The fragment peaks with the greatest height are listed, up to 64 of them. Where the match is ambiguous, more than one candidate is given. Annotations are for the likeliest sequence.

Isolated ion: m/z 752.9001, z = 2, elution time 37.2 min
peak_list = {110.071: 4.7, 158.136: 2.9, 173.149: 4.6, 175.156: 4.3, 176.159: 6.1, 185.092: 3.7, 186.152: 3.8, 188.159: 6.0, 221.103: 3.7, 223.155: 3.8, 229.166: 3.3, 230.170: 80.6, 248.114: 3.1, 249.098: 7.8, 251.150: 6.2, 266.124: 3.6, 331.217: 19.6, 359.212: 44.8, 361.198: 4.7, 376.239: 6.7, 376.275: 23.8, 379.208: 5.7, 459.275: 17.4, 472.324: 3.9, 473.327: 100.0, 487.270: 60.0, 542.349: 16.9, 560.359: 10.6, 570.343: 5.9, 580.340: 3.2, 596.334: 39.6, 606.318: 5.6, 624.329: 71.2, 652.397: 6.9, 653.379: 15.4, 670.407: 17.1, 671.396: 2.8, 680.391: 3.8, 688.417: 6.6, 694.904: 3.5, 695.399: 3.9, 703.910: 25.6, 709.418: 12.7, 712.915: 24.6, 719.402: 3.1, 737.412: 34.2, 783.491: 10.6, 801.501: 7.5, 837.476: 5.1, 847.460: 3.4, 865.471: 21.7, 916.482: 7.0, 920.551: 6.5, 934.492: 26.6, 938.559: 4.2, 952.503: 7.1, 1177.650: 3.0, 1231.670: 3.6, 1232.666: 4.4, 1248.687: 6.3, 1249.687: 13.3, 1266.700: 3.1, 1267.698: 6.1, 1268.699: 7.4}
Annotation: 376.275 [y(1) +K(+229.16)]; 473.327 [y(2) +P]; 359.212 [b(1) +(+229.16)-E]; 487.270 [b(2) +Q]; 624.329 [b(3) +H]; 737.412 [b(4) +L]; 865.471 [b(5) +Q]; 542.349 [y(3)-H3PO4]; 670.407 [y(4)-H3PO4]; 783.491 [y(5)-H3PO4]; 920.551 [y(6)-H3PO4]; 606.318 [b(3)-H2O]; 719.402 [b(4)-H2O]; 847.460 [b(5)-H2O]; 934.492 [b(6)-H3PO4]; 331.217 [a(1)]; 459.275 [a(2)]; 596.334 [a(3)]; 709.418 [a(4)]; 837.476 [a(5)]; 703.910 [p-H3PO4 2+]; 223.155 [HL-CO internal]; 251.150 [HL internal]; 266.124 [QH internal]; 379.208 [QHL internal]; 110.071 [imm. H]; 230.170 [intact tag]
Top hit: (+229.16)-EQHLQS(+79.97)PK(+229.16)
Match probability: 0.99
Lower-ranked matches: none close
Source protein: Semaphorin-4A (SEMA4A, Q9H3S1)
Stretches of unproven order: none

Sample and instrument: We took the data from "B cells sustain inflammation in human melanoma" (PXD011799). Species: Homo sapiens. SDS lysis, FASP tryptic digestion, C18 desalting, TMT 10plex labelling, pooling, off-line high-pH reversed-phase fractionation (12 fractions), TiO2 phosphopeptide enrichment; nanoLC-MS/MS on Orbitrap Fusion Lumos. Conditions of this sample: material: EBV-immortalized B cells (peripheral blood and tumor-associated); extract: TiO2 phosphopeptide enrichment; fraction: 9. enzyme=trypsin. The instrument was Orbitrap Fusion Lumos, and the fragmentation method was HCD.